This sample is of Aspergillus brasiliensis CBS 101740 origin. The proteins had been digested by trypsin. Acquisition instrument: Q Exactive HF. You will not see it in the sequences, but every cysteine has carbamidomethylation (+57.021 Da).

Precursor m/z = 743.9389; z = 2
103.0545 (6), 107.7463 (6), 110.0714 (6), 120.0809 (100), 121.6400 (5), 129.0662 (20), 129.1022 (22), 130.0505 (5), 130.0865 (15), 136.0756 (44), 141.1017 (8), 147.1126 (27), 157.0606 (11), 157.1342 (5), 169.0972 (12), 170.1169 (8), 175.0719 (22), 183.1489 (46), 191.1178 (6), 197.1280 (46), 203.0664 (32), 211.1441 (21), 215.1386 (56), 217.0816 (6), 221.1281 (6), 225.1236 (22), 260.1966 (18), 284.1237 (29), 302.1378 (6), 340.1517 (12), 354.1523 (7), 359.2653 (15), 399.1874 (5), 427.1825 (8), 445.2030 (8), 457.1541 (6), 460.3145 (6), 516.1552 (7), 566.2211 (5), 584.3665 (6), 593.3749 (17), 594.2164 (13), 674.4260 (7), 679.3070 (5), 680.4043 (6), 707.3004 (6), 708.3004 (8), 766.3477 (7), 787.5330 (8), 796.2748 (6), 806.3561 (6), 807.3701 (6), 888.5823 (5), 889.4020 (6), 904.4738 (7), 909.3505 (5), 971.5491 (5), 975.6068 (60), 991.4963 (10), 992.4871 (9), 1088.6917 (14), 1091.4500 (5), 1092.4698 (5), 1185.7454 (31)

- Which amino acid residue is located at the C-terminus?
  Lysine (K).

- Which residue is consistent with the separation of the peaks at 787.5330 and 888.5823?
  They sit 101.0493 apart, and that matches threonine (T) (residue mass 101.0477).

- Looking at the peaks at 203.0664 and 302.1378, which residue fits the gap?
  Taking the difference yields 99.0714, in agreement with valine (V), residue mass 99.0684.

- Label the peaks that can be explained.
  y1+ +K = 147.1126, y2+ +L = 260.1966, y4+ +SI = 460.3145, y7+ +LTL = 787.5330, y8+ +T = 888.5823, y9+ +S = 975.6068, y10+ +I = 1088.6917, y11+ +P = 1185.7454, y11++ = 593.3749, b2+ +SD = 203.0664, b3+ +V = 302.1378, b4+ +P = 399.1874, y1-H2O+ = 129.1022, y1-NH3+ = 130.0865, y11-H2O++ = 584.3665, b3-H2O+ = 284.1237, a2+ = 175.0719

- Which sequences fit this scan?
  1. SDVPISTLTLSILK: 99%

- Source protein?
  Nephrocystin 3-like N-terminal domain-containing protein (ASPBRDRAFT_162737, A0A1L9U5M6), residues 317 to 330.

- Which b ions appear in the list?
  b2, b3 and b4.

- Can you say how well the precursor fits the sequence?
  The mass error is -1.5 ppm, as the calculated m/z is 743.9400.